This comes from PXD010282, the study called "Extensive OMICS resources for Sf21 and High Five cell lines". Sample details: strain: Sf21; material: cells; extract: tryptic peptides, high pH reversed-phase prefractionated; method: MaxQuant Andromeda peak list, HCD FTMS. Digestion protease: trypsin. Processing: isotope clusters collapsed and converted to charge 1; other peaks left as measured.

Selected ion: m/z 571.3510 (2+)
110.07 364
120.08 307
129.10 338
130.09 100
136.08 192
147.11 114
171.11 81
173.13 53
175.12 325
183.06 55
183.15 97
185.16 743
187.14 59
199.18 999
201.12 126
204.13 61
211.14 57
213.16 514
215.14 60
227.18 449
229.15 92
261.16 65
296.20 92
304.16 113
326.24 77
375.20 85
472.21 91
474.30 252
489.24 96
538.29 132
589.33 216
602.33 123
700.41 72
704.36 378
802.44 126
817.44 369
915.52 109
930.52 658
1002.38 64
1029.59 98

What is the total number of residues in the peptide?
Residues: 10.

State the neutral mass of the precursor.
In daltons, 1140.687, from (m/z − 1.00728) × 2.

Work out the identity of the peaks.
y1-H2O = 129.10, y1-NH3 = 130.09, y1 = 147.11, a2 = 199.18, b2 = 227.18, y2 = 261.16, y3 = 375.20, y4-NH3 = 472.21, y4 = 489.24, y5 = 602.33, y7 = 802.44, y8 = 915.52

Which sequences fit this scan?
{"LLLSILNNNK": "99%"}